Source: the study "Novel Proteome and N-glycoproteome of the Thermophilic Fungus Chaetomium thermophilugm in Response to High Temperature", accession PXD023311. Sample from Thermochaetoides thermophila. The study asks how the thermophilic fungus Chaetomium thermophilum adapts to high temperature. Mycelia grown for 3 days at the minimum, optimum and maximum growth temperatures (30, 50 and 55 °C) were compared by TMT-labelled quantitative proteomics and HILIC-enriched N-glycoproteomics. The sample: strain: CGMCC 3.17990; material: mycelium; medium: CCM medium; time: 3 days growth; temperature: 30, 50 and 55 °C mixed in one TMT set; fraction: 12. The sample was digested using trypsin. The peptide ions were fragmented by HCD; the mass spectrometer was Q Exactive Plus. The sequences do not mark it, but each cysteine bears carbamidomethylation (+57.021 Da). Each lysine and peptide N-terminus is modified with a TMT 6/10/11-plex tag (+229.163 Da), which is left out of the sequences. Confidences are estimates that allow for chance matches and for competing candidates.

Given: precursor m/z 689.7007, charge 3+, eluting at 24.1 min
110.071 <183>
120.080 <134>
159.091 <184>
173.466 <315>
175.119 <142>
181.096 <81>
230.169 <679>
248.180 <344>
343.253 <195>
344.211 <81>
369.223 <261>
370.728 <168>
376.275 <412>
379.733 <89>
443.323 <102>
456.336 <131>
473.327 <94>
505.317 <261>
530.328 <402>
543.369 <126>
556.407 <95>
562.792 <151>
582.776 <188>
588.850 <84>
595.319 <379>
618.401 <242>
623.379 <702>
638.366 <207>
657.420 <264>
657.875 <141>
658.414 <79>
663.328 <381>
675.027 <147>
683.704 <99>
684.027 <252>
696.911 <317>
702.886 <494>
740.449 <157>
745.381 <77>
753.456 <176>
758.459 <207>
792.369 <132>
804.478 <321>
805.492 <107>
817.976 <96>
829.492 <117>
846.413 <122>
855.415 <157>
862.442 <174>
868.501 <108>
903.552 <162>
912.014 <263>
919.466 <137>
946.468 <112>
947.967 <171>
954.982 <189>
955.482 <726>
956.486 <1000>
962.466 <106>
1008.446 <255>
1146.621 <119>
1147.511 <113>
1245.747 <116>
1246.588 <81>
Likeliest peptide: NGFDETDRVWLEK
Certainty: 99%
Other contenders: none found
Modifications: only the fixed ones
Elemental formula: C87[13C]8H145N21[15N]2O28
Calculated monoisotopic mass: 2066.0838 Da
Precursor mass error: -1.7 ppm
Intensity explained: 37%
Bonds covered: 9 of 12
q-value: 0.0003
Taxon: Chaetomium thermophilum
Neutral mass: 2066.080 Da
Fragment matches: {"imm F": 120.080, "imm W": 159.091, "whole tag": 230.169, "b1": 344.211, "y1": 376.275, "y2": 505.317, "y6^2+": 530.328, "b8^2+": 582.776, "y3": 618.401, "y8^2+": 638.366, "b4": 663.328, "prec-NH3^3+": 684.027, "y9^2+": 702.886, "b5": 792.369, "y4": 804.478, "b12^2+": 846.413, "y12^2+": 862.442, "y5": 903.552, "b7": 1008.446, "b8-NH3": 1147.511, "b9-NH3": 1246.588}